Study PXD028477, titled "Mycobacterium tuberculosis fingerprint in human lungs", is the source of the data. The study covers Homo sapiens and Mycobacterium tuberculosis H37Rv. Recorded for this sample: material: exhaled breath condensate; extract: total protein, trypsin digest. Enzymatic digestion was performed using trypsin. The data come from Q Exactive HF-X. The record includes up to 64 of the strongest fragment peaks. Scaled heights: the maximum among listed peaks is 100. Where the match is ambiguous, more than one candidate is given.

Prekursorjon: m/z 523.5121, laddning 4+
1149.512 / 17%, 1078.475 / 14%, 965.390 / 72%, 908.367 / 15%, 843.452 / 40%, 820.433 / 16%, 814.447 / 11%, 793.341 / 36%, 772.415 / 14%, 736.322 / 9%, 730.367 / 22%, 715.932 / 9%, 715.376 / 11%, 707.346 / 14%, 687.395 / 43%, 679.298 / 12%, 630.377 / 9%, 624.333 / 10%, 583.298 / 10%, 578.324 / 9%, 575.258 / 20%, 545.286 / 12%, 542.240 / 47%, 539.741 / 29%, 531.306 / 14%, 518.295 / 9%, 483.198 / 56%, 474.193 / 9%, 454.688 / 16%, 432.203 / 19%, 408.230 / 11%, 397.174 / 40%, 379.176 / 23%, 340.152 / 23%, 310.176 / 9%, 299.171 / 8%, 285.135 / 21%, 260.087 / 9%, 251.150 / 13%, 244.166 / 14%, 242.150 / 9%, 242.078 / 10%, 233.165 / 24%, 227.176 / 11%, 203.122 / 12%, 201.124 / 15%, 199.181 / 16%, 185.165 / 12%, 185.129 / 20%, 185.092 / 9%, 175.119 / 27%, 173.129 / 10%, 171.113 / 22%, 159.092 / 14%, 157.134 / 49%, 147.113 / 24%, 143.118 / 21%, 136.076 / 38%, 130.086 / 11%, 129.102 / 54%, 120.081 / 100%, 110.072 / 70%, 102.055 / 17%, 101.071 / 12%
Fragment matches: 175.119 y1 +R, 379.176 y3 +TC, 542.240 y4 +Y, 679.298 y5 +H, 340.152 y5^2, 736.322 y6 +G, 793.341 y7 +G, 397.174 y7^2, 908.367 y8 +D, 454.688 y8^2, 965.390 y9 +G, 483.198 y9^2, 1078.475 y10 +L, 539.741 y10^2, 1149.512 y11 +A, 575.258 y11^2, 408.230 b3 +IFF, 545.286 b4 +H, 772.415 b6 +LN, 843.452 b7 +A, 474.193 y9-H2O^2, 233.165 a2, 143.118 AV-CO internal, 157.134 AL-CO internal, 171.113 AV internal, 185.129 AL internal, 242.150 AVA internal, 251.150 HL internal, 285.135 FH internal, 299.171 LNA internal, 432.203 FFH internal, 110.072 immonium H, 120.081 immonium F, 136.076 immonium Y
Putative IDs:
1. IFFHLNAVALGDGGHYTCR | 99%
PTMs: none | Molecular formula: C95H139N27O25S | Calculated monoisotopic mass: 2090.0156 Da | Mass error: +1.8 ppm | Bonds covered: 14 of 18 | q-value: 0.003 | Source protein: Alpha-1B-glycoprotein (A1BG, P04217) | Organism: Homo sapiens | Precursor neutral mass: 2090.019 Da